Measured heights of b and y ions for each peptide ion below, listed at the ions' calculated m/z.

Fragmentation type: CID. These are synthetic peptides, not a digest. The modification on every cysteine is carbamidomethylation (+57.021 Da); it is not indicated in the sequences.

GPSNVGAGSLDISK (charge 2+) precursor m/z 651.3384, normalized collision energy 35
234.145|3.1 "y2"
242.114|1.2 "b3"
347.229|4.6 "y3"
356.156|3.0 "b4"
360.200|0.1 "y7^2+"
424.230|0.3 "y9^2+"
455.225|13.9 "b5"
462.256|5.6 "y4"
473.764|0.6 "y10^2+"
512.246|2.5 "b6"
574.301|1.2 "y12^2+"
575.340|3.8 "y5"
583.283|3.5 "b7"
622.828|2.3 "y13^2+"
640.305|0.8 "b8"
662.372|5.3 "y6"
719.393|33.1 "y7"
727.337|0.9 "b9"
790.430|15.3 "y8"
840.421|1.1 "b10"
847.452|100.0 "y9"
946.520|11.9 "y10"
955.448|5.4 "b11"
1060.563|5.6 "y11"
1068.532|4.2 "b12"
1147.595|3.8 "y12"
1155.564|2.7 "b13"

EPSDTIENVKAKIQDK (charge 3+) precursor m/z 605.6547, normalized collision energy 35
227.103|1.0 "b2"
252.145|0.1 "y4^2+"
262.140|1.5 "y2"
314.135|0.4 "b3"
316.192|2.2 "y5^2+"
351.711|4.5 "y6^2+"
390.198|1.6 "y3"
415.758|7.7 "y7^2+"
429.162|0.5 "b4"
465.293|7.2 "y8^2+"
503.282|7.6 "y4"
522.314|37.3 "y9^2+"
530.209|100.0 "b5"
557.275|3.6 "b10^2+"
586.835|79.9 "y10^2+"
631.377|2.7 "y5"
643.293|73.9 "b6"
643.377|73.9 "y11^2+"
656.841|0.3 "b12^2+"
693.901|93.5 "y12^2+"
702.414|6.8 "y6"
751.415|24.4 "y13^2+"
772.336|1.1 "b7"
777.412|3.6 "b14^2+"
794.931|50.4 "y14^2+"
830.509|1.2 "y7"
834.926|14.1 "b15^2+"
843.457|1.6 "y15^2+"
886.379|0.2 "b8"
929.578|0.3 "y8"
985.447|0.5 "b9"
1043.621|0.1 "y9"
1113.542|0.3 "b10"
1172.663|0.2 "y10"
1425.758|0.1 "b13"

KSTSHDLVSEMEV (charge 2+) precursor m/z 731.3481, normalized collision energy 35
216.134|0.2 "b2"
247.129|0.7 "y2"
317.182|0.5 "b3"
378.169|3.2 "y3"
385.196|0.6 "b7^2+"
404.214|1.1 "b4"
478.246|2.8 "b9^2+"
507.212|2.2 "y4"
541.273|4.1 "b5"
542.767|6.3 "b10^2+"
573.261|1.5 "y10^2+"
594.244|8.2 "y5"
608.287|18.4 "b11^2+"
623.785|9.1 "y11^2+"
656.300|12.6 "b6"
667.301|9.3 "y12^2+"
672.809|100.0 "b12^2+"
693.312|4.5 "y6"
769.384|4.5 "b7"
806.396|2.4 "y7"
868.452|29.1 "b8"
921.423|1.6 "y8"
955.484|5.1 "b9"
1058.482|1.7 "y9"
1084.527|9.5 "b10"
1145.514|1.3 "y10"
1215.567|9.7 "b11"
1246.562|1.0 "y11"
1333.594|1.0 "y12"
1344.610|0.5 "b12"

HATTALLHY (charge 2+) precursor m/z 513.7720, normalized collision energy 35
182.081|4.3 "y1"
206.103|0.2 "b4^2+"
209.103|39.2 "b2"
273.158|1.6 "y4^2+"
298.164|0.5 "b6^2+"
310.151|4.2 "b3"
319.140|38.6 "y2"
354.706|1.6 "b7^2+"
411.199|1.0 "b4"
423.235|100.0 "b8^2+"
432.224|31.7 "y3"
445.243|1.2 "y8^2+"
482.236|5.9 "b5"
545.308|3.3 "y4"
595.320|15.9 "b6"
616.345|3.5 "y5"
708.404|75.9 "b7"
717.393|10.6 "y6"
818.441|54.1 "y7"
845.463|2.3 "b8"
889.478|19.1 "y8"

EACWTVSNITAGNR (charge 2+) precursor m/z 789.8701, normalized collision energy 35
289.162|2.9 "y2"
346.183|21.5 "y3"
361.118|8.9 "b3"
373.201|0.6 "y7^2+"
417.220|30.9 "y4"
466.251|1.1 "y9^2+"
518.268|59.2 "y5"
547.197|5.3 "b4"
609.815|1.7 "y11^2+"
631.352|21.6 "y6"
648.245|6.5 "b5"
689.830|28.6 "y12^2+"
725.349|5.0 "y13^2+"
745.395|23.4 "y7"
747.313|17.3 "b6"
832.427|100.0 "y8"
834.345|7.2 "b7"
931.496|41.3 "y9"
948.388|3.8 "b8"
1032.543|42.3 "y10"
1061.472|23.1 "b9"
1162.520|12.8 "b10"
1218.623|14.9 "y11"
1233.557|8.7 "b11"
1290.578|1.8 "b12"
1378.653|1.1 "y12"
1404.621|3.8 "b13"
1449.690|0.1 "y13"

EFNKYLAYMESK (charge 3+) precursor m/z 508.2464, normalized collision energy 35
147.113|0.7 "y1"
234.145|7.4 "y2"
247.618|2.7 "y4^2+"
260.132|0.3 "b4^2+"
277.118|3.1 "b2"
329.149|56.4 "y5^2+"
341.663|1.3 "b5^2+"
363.187|13.2 "y3"
364.668|37.2 "y6^2+"
391.161|1.8 "b3"
398.205|6.4 "b6^2+"
421.210|6.0 "y7^2+"
433.724|10.3 "b7^2+"
494.228|61.9 "y4"
515.256|1.1 "b8^2+"
519.256|1.7 "b4"
566.789|3.5 "y9^2+"
580.776|2.2 "b9^2+"
623.810|9.2 "y10^2+"
645.297|5.4 "b10^2+"
657.291|100.0 "y5"
682.320|3.2 "b5"
688.813|2.0 "b11^2+"
697.345|1.7 "y11^2+"
728.328|92.4 "y6"
795.404|4.2 "b6"
841.412|3.4 "y7"
866.441|6.0 "b7"
1004.476|0.1 "y8"
1029.504|0.6 "b8"

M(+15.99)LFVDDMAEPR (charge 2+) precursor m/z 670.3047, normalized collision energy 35
261.127|32.7 "b2"
272.172|62.9 "y2"
302.150|1.2 "y5^2+"
401.214|30.4 "y3"
408.195|70.9 "b3"
417.177|2.2 "y7^2+"
472.251|24.8 "y4"
507.264|26.8 "b4"
540.245|19.5 "y9^2+"
596.787|15.9 "y10^2+"
603.292|15.5 "y5"
622.291|28.3 "b5"
718.319|27.1 "y6"
737.317|7.0 "b6"
833.346|92.3 "y7"
868.358|12.9 "b7"
932.414|100.0 "y8"
939.395|26.2 "b8"
1068.438|54.2 "b9"
1079.483|82.2 "y9"
1165.490|17.3 "b10"
1192.567|9.3 "y10"

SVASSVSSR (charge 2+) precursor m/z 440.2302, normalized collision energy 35
175.119|29.5 "y1"
187.108|39.6 "b2"
258.145|14.8 "b3"
262.151|7.5 "y2"
268.145|2.8 "y5^2+"
311.661|4.8 "y6^2+"
345.177|8.9 "b4"
347.180|11.1 "y7^2+"
349.183|20.8 "y3"
448.251|19.3 "y4"
531.277|8.3 "b6"
535.283|20.1 "y5"
618.309|3.1 "b7"
622.315|29.3 "y6"
693.353|100.0 "y7"
705.341|9.1 "b8"
792.421|0.1 "y8"

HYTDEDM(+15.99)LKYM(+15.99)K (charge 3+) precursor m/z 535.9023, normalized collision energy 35
151.068|0.1 "b2^2+"
201.592|0.8 "b3^2+"
229.109|0.9 "y3^2+"
259.106|0.7 "b4^2+"
293.157|1.9 "y4^2+"
294.148|4.2 "y2"
301.130|47.2 "b2"
323.627|1.7 "b5^2+"
349.699|5.3 "y5^2+"
402.177|3.4 "b3"
423.217|36.5 "y6^2+"
454.658|6.2 "b7^2+"
457.212|22.2 "y3"
480.730|23.3 "y7^2+"
511.200|2.5 "b8^2+"
517.204|42.6 "b4"
545.251|27.8 "y8^2+"
575.248|0.9 "b9^2+"
585.307|14.0 "y4"
602.765|9.0 "y9^2+"
646.247|23.9 "b5"
653.289|100.0 "y10^2+"
656.779|7.9 "b10^2+"
698.391|30.5 "y5"
730.297|20.0 "b11^2+"
734.820|95.8 "y11^2+"
761.274|31.0 "b6"
845.426|5.3 "y6"
908.309|7.7 "b7"
960.453|1.8 "y7"
1021.393|8.5 "b8"
1089.495|0.5 "y8"
1149.488|1.3 "b9"
1204.522|0.7 "y9"
1305.570|0.1 "y10"